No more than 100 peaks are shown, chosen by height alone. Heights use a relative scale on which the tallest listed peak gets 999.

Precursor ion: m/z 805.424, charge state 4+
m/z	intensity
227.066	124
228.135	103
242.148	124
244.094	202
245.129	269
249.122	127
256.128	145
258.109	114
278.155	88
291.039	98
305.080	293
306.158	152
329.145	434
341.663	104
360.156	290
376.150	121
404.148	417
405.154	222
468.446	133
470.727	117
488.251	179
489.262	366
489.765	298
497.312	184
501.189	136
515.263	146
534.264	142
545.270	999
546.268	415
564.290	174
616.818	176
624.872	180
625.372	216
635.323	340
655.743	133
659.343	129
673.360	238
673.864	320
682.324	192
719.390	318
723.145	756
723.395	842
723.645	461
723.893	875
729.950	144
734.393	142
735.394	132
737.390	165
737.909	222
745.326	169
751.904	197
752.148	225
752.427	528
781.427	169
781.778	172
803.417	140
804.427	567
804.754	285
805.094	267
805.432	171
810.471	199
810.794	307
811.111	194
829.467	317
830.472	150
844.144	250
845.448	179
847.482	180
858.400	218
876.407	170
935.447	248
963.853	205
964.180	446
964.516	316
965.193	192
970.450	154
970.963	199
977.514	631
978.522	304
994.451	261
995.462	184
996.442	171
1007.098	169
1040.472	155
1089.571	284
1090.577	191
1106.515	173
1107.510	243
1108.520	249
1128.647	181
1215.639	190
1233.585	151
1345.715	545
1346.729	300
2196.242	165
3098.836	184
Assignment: AAADPFDTSSGSVQ[Deamidated]LIAIKPSALPVVHPASDR (50%) / AAADPFDTSSGSVQLIAIKPSALPVVHPASDR as its M+1 isotope (30%) / something else (20%)
The extra dalton could be deamidation or an isotope peak.
Fragment annotation (best match): y5 = 545.270, y9 = 977.514, y13 = 1345.715, y28+++ = 964.180, b4 = 329.145, y5 M+1 = 546.268, y9++ = 489.262, y13++ M+1 = 673.864, y16++ = 829.467, y28+++ M+1 = 964.516, y24+++ = 810.794, y9 M+1 = 978.522, y13 M+1 = 1346.729, y9++ M+1 = 489.765, y3-NH3 = 360.156, y13++ = 673.360, y29++++ = 752.148, y6 = 682.324, y22++ = 1128.647, y23+++ = 781.778, y19++ = 1007.098, HPA internal = 306.158, PSA internal = 256.128, AAD internal = 258.109, y6++ = 341.663

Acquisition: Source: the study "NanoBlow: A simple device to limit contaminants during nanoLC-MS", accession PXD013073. Biological source: Mus musculus. Protein digestion was performed with trypsin. Instrument: Q Exactive; fragmentation: HCD.